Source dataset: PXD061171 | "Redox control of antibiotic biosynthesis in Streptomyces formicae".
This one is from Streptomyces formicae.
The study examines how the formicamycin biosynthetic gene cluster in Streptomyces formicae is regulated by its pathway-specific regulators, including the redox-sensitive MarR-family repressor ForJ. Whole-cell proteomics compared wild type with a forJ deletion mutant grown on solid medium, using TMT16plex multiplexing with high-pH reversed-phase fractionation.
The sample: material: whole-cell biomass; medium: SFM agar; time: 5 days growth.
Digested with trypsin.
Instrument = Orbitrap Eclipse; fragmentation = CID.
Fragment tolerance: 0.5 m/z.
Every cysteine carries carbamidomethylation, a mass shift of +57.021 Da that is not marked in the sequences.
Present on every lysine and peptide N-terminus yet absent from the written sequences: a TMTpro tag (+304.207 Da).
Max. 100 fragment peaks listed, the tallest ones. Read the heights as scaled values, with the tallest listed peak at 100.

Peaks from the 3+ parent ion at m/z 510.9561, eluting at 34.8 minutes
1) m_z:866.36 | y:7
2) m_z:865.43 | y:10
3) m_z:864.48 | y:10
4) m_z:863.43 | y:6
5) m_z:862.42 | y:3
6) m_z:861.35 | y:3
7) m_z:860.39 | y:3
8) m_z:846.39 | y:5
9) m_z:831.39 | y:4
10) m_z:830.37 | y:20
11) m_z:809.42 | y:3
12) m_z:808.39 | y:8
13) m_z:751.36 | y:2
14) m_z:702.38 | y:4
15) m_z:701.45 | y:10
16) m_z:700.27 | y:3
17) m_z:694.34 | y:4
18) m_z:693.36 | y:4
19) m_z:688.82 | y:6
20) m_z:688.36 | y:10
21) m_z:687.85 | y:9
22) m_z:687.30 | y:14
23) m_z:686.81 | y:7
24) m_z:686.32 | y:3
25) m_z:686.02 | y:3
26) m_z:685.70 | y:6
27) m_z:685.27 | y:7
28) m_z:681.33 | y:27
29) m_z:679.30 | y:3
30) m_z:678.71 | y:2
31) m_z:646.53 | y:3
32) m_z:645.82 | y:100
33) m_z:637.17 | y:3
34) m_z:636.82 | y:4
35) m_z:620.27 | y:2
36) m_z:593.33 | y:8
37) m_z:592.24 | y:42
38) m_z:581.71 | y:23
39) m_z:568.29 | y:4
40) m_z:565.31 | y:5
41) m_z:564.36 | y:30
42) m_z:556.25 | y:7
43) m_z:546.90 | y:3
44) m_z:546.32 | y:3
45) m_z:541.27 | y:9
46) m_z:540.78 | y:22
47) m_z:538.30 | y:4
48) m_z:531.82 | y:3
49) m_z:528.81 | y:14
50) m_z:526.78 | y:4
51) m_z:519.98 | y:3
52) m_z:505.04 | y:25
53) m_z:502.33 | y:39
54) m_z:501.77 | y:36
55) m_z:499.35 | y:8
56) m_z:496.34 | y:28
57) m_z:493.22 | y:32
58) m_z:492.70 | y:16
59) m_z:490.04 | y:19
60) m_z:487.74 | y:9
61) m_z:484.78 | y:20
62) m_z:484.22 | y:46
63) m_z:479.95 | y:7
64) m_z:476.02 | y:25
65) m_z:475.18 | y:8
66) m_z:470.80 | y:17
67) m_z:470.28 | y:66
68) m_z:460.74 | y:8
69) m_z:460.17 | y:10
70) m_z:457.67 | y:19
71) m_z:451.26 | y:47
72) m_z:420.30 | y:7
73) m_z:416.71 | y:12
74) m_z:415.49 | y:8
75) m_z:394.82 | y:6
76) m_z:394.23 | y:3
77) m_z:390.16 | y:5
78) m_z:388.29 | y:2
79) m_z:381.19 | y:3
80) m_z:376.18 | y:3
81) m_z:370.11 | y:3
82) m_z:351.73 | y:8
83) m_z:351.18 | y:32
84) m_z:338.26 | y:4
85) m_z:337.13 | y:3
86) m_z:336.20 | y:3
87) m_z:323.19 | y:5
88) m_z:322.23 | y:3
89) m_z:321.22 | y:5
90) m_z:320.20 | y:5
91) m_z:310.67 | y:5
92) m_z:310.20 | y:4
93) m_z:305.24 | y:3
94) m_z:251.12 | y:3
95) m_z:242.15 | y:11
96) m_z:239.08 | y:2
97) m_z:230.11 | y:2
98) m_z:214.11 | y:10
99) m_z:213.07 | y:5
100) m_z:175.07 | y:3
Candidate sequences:
1) DGDTHHIK - firm
Formula: C54[13C]14H109N15[15N]4O20; Calculated mass: 1529.8447 Da; Precursor error: +1.1 ppm; Explained intensity: 33%; Bond coverage: 6 of 7; Species: Streptomyces formicae; Neutral mass: 1529.846 Da; Stretches of unproven order: G2-D3
Identified fragments: 351.18 [y(3)++] | 415.49 [b(5)++] | 420.30 [b(1)] | 451.26 [y(1)] | 470.28 [y(5)++] | 484.22 [b(6)++] | 505.04 [p-H2O+++] | 540.78 [b(7)++] | 564.36 [y(2)] | 565.31 [y(2) isotope] | 592.24 [b(3)] | 593.33 [b(3) isotope] | 693.36 [b(4)] | 701.45 [y(3)] | 702.38 [y(3) isotope] | 830.37 [b(5)] | 831.39 [b(5) isotope]